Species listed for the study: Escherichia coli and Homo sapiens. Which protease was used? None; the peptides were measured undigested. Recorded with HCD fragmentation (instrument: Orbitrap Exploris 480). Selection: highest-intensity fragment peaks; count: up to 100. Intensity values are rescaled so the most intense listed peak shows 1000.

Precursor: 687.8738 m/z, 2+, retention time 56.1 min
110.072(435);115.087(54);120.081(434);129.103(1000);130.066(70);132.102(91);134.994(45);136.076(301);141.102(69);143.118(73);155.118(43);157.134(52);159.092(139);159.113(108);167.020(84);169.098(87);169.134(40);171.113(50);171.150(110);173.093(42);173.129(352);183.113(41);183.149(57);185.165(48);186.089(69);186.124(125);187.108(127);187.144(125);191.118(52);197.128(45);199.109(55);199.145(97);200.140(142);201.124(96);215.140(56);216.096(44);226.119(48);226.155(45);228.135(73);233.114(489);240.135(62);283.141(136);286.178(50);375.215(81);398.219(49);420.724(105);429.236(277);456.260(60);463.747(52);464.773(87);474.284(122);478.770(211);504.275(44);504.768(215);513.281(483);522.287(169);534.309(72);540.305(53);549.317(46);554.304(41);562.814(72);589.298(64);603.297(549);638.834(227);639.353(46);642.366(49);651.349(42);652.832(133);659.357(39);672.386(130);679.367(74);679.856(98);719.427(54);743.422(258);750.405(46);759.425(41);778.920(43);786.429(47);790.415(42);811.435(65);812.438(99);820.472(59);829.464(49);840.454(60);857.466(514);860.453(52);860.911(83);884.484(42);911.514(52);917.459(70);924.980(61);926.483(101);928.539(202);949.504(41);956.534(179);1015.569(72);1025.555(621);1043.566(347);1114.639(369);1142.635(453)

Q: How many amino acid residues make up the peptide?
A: It has 13 residues.

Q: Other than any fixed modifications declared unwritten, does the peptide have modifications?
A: Negative.

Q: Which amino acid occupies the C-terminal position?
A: The residue is aspartate (D).

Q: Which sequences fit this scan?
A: AFRVPTANVSVVD
How sure: 99%

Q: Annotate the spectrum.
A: 120.08 immonium F; 191.12 a2; 233.11 y2; 286.18 internal VSV; 375.22 b3; 420.72 b8-NH3++; 429.24 b8++; 474.28 b4; 478.77 b9++; 513.28 b10-H2O++; 522.29 b10++; 554.30 b5-NH3; 562.81 b11-H2O++; 672.39 b6; 679.37 precursor-NH3++; 743.42 b7; 857.47 b8; 928.54 a9; 956.53 b9; 1015.57 a10; 1025.56 b10-H2O; 1043.57 b10; 1114.64 a11; 1142.64 b11

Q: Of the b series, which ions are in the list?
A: b3, b4, b6, b7, b8, b9, b10 and b11.

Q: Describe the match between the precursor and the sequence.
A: A theoretical m/z of 687.8724 puts the error at +2.0 ppm.

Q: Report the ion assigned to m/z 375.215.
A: Peak at m/z 375.215, assigned b3: the first 3 residues (AFR), charge 1+.

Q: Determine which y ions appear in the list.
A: y2.